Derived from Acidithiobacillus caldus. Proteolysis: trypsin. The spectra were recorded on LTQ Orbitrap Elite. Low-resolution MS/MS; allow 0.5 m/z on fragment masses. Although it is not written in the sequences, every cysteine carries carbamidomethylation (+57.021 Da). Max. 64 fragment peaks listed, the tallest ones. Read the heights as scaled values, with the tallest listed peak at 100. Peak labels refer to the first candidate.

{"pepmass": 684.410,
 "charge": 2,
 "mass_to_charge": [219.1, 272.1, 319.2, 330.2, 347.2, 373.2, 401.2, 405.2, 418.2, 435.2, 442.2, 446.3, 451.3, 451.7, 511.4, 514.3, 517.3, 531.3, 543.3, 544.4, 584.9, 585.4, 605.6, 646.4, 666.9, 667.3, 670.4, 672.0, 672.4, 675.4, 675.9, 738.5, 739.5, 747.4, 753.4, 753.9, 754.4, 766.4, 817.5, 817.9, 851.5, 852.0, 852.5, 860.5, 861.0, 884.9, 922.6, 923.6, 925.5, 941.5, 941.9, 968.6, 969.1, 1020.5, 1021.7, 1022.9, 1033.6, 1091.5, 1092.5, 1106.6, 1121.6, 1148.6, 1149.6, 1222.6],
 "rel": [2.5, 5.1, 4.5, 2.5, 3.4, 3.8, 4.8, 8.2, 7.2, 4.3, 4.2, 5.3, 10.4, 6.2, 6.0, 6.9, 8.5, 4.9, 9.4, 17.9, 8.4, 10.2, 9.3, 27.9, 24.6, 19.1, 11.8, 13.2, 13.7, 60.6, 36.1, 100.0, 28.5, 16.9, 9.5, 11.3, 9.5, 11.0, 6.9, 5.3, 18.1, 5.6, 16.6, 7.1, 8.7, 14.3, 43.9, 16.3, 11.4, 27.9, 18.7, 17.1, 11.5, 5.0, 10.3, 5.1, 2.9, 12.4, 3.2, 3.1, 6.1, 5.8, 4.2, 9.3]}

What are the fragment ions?
738.5 = y6, 675.4 = p-H2O++, 922.6 = y8, 739.5 = y6 isotope, 851.5 = y7, 968.6 = b10, 923.6 = y8 isotope, 1021.7 = y9, 517.3 = b6, 584.9 = y10++, 418.2 = a5, 511.4 = y9++, 446.3 = b5, 1022.9 = y9 isotope, 272.1 = y2, 319.2 = a4, 347.2 = b4, 330.2 = b4-NH3

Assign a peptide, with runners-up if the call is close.
1. GAAFVALPQLKPR 85%
2. GAAFVALPQIKPR 15%

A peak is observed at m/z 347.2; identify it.
For m/z 347.2, the assignment is b4: the first 4 residues (GAAF), charge 1+.